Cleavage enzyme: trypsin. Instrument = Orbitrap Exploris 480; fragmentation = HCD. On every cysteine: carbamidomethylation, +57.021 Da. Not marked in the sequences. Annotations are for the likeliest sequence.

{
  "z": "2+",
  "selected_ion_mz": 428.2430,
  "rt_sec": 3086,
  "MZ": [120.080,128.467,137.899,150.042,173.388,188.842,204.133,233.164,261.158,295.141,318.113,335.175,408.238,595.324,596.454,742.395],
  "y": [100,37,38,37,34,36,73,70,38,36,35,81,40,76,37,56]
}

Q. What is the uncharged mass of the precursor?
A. The expression (m/z − 1.00728) × 2 evaluates to 854.471 Da.

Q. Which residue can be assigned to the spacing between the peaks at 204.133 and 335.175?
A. The observed gap, 131.042, agrees with the residue mass of methionine (M), 131.040.

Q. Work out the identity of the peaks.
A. {"204.13": "y2 +GK", "335.18": "y3 +M", "595.32": "y5 +FL", "742.40": "y6 +F", "261.16": "b2 +IF", "233.16": "a2", "295.14": "int. FF", "120.08": "Imm-F"}

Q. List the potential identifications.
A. IFFLMGK
P(correct): 0.95

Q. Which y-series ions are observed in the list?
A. y2, y3, y5 and y6.